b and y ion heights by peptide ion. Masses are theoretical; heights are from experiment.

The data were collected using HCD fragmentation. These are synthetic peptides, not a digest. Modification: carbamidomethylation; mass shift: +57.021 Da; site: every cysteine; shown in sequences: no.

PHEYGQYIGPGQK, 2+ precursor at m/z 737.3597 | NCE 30
1376.6593 [0.030] <y12+> / 1327.6066 [0.020] <b12+> / 1239.6005 [0.520] <y11+> / 1199.5480 [0.020] <b11+> /
1110.5579 [0.420] <y10+> / 1045.4738 [0.110] <b9+> / 988.4523 [0.160] <b8+> / 947.4945 [0.250] <y9+> /
890.4730 [0.040] <y8+> / 875.3682 [0.140] <b7+> / 762.4145 [0.130] <y7+> / 712.3049 [0.090] <b6+> /
688.8333 [0.690] <y12++> / 599.3511 [0.160] <y6+> / 584.2463 [0.040] <b5+> / 527.2249 [0.050] <b4+> /
486.2671 [0.650] <y5+> / 429.2456 [0.290] <y4+> / 364.1616 [0.230] <b3+> / 332.1928 [0.030] <y3+> /
275.1714 [0.030] <y2+> / 235.1190 [1.000] <b2+> / 147.1128 [0.050] <y1+>

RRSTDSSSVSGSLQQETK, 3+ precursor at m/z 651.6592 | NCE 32
1337.6543 [0.153] <y13+> / 977.4898 [0.356] <y9+> / 903.9325 [0.169] <b17++> / 890.4578 [0.288] <y8+> /
853.4086 [1.000] <b16++> / 788.8873 [0.407] <b15++> / 724.8580 [0.813] <b14++> / 669.3308 [0.102] <y13++> /
660.8287 [0.356] <b13++> / 633.3203 [0.102] <y5+> / 616.3162 [0.136] <b5+> / 604.2867 [0.390] <b12++> /
560.7707 [0.153] <b11++> / 532.2599 [0.186] <b10++> / 505.2617 [0.102] <y4+> / 488.7440 [0.254] <b9++> /
439.2097 [0.237] <b8++> / 377.2031 [0.119] <y3+> / 308.6617 [0.932] <b5++> / 248.1605 [0.627] <y2+> /
147.1128 [0.458] <y1+>

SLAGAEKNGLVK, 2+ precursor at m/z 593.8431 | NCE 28
1040.5735 [0.180] <b11+> / 986.5629 [0.760] <y10+> / 941.5051 [0.240] <b10+> / 915.5258 [0.530] <y9+> /
858.5043 [0.120] <y8+> / 828.4210 [0.080] <b9+> / 787.4672 [0.280] <y7+> / 658.4246 [0.120] <y6+> /
550.3271 [0.130] <y11++> / 530.3297 [0.140] <y5+> / 493.7851 [1.000] <y10++> / 458.2665 [0.330] <y9++> /
416.2867 [0.040] <y4+> / 400.2191 [0.070] <b5+> / 329.1819 [0.070] <b4+> / 272.1605 [0.110] <b3+> /
246.1812 [0.170] <y2+> / 201.1234 [0.530] <b2+> / 147.1128 [0.390] <y1+>